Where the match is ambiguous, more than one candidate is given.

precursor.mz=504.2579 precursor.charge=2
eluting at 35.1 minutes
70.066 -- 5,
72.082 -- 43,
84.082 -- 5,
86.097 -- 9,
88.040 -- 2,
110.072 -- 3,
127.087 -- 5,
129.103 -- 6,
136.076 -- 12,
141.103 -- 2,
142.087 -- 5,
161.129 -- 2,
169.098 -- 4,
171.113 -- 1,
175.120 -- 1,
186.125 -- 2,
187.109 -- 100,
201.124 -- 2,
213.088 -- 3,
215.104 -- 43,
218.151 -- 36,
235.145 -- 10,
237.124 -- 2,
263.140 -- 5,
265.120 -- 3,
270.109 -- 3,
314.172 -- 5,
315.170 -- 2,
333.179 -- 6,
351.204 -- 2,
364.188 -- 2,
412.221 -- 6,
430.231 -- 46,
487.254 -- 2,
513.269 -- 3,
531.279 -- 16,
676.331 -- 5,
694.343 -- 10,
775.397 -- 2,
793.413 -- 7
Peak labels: nothing assigned
Peptide matches: none found

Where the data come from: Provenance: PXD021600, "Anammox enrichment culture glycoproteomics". Organisms in this study: Candidatus Kuenenia stuttgartensis and Candidatus Brocadia sapporoensis. Sample details: material: enrichment culture biomass. The protease here was trypsin. Spectra were recorded on Q Exactive using HCD fragmentation.